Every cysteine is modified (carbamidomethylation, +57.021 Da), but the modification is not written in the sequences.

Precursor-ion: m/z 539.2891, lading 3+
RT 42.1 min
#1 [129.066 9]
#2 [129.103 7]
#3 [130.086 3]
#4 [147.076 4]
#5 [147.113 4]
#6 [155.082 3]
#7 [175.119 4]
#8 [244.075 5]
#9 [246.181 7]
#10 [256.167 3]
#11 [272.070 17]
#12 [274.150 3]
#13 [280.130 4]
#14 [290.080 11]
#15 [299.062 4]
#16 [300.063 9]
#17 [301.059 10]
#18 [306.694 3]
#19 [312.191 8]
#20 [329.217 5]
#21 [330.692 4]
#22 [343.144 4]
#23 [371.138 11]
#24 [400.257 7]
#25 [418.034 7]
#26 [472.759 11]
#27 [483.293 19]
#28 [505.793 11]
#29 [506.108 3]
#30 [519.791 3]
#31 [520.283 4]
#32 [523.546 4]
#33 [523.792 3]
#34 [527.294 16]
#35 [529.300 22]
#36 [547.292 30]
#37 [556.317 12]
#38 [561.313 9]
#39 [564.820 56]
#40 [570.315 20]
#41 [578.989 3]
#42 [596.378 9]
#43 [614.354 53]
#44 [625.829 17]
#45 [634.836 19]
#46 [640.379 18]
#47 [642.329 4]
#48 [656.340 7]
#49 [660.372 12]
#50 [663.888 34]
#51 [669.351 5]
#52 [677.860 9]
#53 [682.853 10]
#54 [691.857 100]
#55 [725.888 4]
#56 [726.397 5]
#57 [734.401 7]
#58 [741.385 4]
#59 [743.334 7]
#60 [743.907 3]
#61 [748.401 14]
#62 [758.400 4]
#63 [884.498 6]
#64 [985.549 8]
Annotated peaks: 564.820 [y10++]; 614.354 [y11++]; 663.888 [y12++]; 529.300 [y9++]; 272.070 [b2-H2O]; 472.759 [y8++]; 290.080 [b2]; 371.138 [b3-H2O]; 175.119 [y1]; 741.385 [y6-NH3]; 743.907 [y13++]
Ranking:
#1 ECVVALSVVCRPAR	99%
Chemical formula: C67H118N22O20S2; Theoretical neutral mass: 1614.8334 Da; Cleavages seen: 7 of 13; Source protein: Lysophosphatidylcholine acyltransferase 1 (LPCAT1, Q8NF37); Position in protein: 403-416; Observed mass: 1614.845 Da; Residues the ladder does not order: S7-A13

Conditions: Sample origin: Homo sapiens. Protein digestion was performed with trypsin. Mass spectrometer Q Exactive, fragmentation HCD.